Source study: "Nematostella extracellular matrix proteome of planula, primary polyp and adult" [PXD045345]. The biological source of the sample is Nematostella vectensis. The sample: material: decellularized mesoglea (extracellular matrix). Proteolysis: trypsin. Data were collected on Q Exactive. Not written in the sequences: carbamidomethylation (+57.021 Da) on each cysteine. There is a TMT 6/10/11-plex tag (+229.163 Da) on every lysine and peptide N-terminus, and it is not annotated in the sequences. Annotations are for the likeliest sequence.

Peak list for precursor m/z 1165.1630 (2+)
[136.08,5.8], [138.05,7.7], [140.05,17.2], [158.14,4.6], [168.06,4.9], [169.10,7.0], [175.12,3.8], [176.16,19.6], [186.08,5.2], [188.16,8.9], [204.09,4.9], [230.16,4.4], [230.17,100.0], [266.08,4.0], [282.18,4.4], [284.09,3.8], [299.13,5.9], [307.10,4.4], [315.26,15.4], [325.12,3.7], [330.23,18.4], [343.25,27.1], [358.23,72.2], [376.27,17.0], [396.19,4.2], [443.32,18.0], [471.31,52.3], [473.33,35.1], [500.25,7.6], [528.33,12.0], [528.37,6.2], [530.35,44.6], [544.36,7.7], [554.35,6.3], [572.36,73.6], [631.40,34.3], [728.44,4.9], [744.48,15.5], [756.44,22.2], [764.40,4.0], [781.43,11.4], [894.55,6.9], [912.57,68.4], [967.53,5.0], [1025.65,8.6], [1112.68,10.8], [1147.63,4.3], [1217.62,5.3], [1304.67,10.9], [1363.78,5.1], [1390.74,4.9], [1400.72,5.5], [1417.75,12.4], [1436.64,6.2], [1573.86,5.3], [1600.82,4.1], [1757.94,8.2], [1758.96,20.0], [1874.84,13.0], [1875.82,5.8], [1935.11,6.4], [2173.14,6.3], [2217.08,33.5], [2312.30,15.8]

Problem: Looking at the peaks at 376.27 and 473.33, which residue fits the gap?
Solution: Gap: 97.06 | Match: proline (P) | Residue mass: 97.05

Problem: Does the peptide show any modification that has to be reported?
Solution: None to report.

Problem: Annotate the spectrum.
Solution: 376.27 [y1], 473.33 [y2], 530.35 [y3], 631.40 [y4], 744.48 [y5], 912.57 [y7], 1025.65 [y8], 1112.68 [y9], 358.23 [b1], 471.31 [b2], 572.36 [b3], 756.44 [b5], 967.53 [b7], 1217.62 [b9], 1304.67 [b10], 1417.75 [b11], 894.55 [y7-H2O], 554.35 [b3-H2O], 1400.72 [b11-NH3], 330.23 [a1], 443.32 [a2], 544.36 [a3], 728.44 [a5], 169.10 [int. PA], 282.18 [int. LPA], 299.13 [int. SPN], 396.19 [int. PSPN], 136.08 [Imm-Y], 230.17 [whole tag]

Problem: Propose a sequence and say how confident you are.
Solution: QITPSPNSYSLPALTGPK 99%

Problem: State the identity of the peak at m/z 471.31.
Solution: Peak at m/z 471.31, assigned b2: the first 2 residues (QI), charge 1+.

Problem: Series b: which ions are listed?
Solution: b1, b2, b3, b5, b7, b9, b10 and b11.

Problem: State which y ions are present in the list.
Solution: y1, y2, y3, y4, y5, y7, y8 and y9.